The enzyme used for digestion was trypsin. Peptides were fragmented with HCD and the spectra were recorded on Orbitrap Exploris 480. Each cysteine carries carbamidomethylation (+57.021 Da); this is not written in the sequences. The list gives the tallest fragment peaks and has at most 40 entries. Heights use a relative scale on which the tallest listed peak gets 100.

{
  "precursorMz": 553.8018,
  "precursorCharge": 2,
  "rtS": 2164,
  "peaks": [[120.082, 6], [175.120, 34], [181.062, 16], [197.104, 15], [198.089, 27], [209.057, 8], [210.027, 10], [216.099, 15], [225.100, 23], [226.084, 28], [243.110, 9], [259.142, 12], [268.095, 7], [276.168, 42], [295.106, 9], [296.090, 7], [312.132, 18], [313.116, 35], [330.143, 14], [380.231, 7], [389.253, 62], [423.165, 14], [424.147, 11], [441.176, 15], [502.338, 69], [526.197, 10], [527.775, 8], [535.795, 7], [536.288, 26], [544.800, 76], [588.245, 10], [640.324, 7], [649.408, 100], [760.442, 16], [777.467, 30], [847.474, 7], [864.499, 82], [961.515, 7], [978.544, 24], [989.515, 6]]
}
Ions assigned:
120.082  imm. F
175.120  y1
198.089  internal SQ-H2O
216.099  internal SQ
225.100  b2-H2O
226.084  b2-NH3
243.110  b2
259.142  y2-NH3
276.168  y2
312.132  b3-H2O
313.116  b3-NH3
330.143  b3
380.231  y6-H2O(2+)
389.253  y3
441.176  b4-NH3
502.338  y4
544.800  precursor-H2O(2+)
588.245  b5-NH3
649.408  y5
760.442  y6-NH3
777.467  y6
847.474  y7-NH3
864.499  y7
961.515  y8-NH3
978.544  y8
Proposed sequence: QNSQFLLTR
Match confidence: secure
Other contenders: none in contention
Error: +0.9 ppm | Explained intensity: 82% | Cleavage: one end was not made by the enzyme